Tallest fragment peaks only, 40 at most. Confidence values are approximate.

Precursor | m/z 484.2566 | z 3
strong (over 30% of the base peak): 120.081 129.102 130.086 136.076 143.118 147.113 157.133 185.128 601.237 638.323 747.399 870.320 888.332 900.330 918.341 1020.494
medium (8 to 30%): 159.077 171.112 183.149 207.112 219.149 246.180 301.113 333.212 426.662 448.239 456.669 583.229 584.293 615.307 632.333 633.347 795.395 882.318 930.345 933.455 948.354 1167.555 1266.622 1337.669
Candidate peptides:
1) IAVFSE[+57.0215]NADTAKK, good
Precursor error: +1.1 ppm; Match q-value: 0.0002; Measured neutral mass: 1449.748 Da; Residues whose order the peaks leave open: A8-K12
Fragment ions:
mz,ion
147.113,y1
633.347,y6
747.399,y7
933.455,y8
1020.494,y9
1167.555,y10
584.293,y10++
1266.622,y11
1337.669,y12
185.128,b2
129.102,y1-H2O
130.086,y1-NH3
157.133,a2
301.113,int(NAD)
120.081,imm F

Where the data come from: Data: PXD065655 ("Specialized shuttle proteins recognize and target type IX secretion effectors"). Species of origin: Flavobacterium johnsoniae. Cells cross-linked with DSSO, lysed in DDM, anti-GFP agarose pull-down, short SDS-PAGE stacking, in-gel trypsin digest; nanoLC C18 50 cm, Q Exactive Plus, data-dependent top-10 HCD, label-free quantification. The sample: strain: CJ1827 (streptomycin-resistant derivative of ATCC 17061); material: cell lysate; medium: Casitone Yeast Extract (CYE); extract: anti-GFP co-immunoprecipitation after DSSO cross-linking. The protease used was trypsin. Mass spectrometer used: Q Exactive Plus. Fragment peaks have been charge-reduced to 1+ wherever their charge could be determined.